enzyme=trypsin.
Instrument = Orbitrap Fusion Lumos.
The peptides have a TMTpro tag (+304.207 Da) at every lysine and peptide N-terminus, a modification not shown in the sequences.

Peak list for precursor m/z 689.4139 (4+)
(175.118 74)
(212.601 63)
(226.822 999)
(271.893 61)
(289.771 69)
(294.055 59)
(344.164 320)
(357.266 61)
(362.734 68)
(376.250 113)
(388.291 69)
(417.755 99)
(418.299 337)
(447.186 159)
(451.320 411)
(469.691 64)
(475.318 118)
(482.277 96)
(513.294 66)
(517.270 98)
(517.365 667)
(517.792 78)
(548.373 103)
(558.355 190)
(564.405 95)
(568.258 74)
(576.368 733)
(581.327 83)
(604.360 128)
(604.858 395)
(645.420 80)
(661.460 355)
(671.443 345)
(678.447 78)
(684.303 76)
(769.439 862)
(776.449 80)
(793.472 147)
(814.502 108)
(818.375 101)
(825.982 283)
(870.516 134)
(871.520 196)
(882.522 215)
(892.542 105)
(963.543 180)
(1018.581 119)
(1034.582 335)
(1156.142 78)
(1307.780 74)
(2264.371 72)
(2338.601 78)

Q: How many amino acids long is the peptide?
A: Number of residues: 17.

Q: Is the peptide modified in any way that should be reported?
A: Yes. To be listed: deamidation on N3.

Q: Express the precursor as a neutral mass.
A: Neutral mass = 4 × (m/z − 1.00728) = 2753.626 Da.

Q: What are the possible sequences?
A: ALN(+0.98)DKGITDILVVDNLK
Confidence in the match: near certain
Other candidates: none in contention

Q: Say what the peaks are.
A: 451.320: y1 | 564.405: y2 | 678.447: y3 | 793.472: y4 | 892.542: y5 | 376.250: b1 | 604.360: b3 | 604.858: b6++ | 769.439: b9++ | 825.982: b10++ | 882.522: b11++ | 776.449: y4-NH3 | 576.368: a3

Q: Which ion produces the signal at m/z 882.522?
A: The peak at m/z 882.522 is assigned to b11++, which represents the first 11 residues (ALNDKGITDIL), charge 2+.

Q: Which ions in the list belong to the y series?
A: y1, y2, y3, y4 and y5.

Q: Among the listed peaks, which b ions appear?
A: b1, b3, b6, b9, b10 and b11.